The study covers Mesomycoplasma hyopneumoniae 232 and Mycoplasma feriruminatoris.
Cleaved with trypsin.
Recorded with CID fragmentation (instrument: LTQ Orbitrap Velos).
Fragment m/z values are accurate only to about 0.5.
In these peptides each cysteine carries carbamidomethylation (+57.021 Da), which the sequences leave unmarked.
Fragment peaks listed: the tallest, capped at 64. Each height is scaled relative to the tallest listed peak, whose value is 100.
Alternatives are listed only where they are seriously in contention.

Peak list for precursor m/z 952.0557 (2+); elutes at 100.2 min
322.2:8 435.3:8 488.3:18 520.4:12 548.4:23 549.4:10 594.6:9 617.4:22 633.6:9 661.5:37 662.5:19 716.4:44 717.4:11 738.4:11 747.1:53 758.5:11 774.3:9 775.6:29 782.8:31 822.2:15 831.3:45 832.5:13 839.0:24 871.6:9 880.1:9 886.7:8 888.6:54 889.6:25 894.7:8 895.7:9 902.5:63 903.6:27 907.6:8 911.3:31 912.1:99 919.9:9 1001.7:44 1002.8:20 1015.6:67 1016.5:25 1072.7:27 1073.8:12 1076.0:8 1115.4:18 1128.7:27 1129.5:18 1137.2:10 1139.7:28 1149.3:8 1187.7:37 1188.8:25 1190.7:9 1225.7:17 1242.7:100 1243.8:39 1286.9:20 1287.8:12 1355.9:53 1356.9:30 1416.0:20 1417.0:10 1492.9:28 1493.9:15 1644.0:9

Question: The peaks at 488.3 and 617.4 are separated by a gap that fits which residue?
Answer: Spacing 129.1 -> glutamate (E), residue mass 129.0.

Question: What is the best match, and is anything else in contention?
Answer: ILIAHLNLLADVENLNK
Confidence: 0.99

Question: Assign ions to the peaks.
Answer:
| m/z | ion |
|---|---|
| 488.3 | y4 |
| 617.4 | y5 |
| 716.4 | y6 |
| 831.3 | y7 |
| 902.5 | y8 |
| 1015.6 | y9 |
| 1128.7 | y10 |
| 1242.7 | y11 |
| 1355.9 | y12 |
| 1492.9 | y13 |
| 747.1 | y13++ |
| 782.8 | y14++ |
| 839.0 | y15++ |
| 895.7 | y16++ |
| 548.4 | b5 |
| 661.5 | b6 |
| 775.6 | b7 |
| 888.6 | b8 |
| 1001.7 | b9 |
| 1072.7 | b10 |
| 1187.7 | b11 |
| 594.6 | b11++ |
| 1286.9 | b12 |
| 1416.0 | b13 |
| 822.2 | b15++ |
| 1225.7 | y11-NH3 |
| 886.7 | y16-H2O++ |
| 758.5 | b7-NH3 |
| 871.6 | b8-NH3 |
| 520.4 | a5 |
| 549.4 | b5 13C |
| 662.5 | b6 13C |
| 717.4 | y6 13C |
| 832.5 | y7 13C |
| 889.6 | b8 13C |
| 903.6 | y8 13C |
| 1002.8 | b9 13C |
| 1016.5 | y9 13C |
| 1073.8 | b10 13C |
| 1129.5 | y10 13C |
| 1188.8 | b11 13C |
| 1243.8 | y11 13C |
| 1287.8 | b12 13C |
| 1356.9 | y12 13C |
| 1417.0 | b13 13C |
| 1493.9 | y13 13C |

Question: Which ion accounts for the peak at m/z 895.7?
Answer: The signal at m/z 895.7 corresponds to y16++, namely the last 16 residues (LIAHLNLLADVENLNK), charge 2+.

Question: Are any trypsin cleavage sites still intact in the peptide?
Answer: None.

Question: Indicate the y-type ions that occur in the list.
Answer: y4, y5, y6, y7, y8, y9, y10, y11, y12, y13, y14, y15 and y16.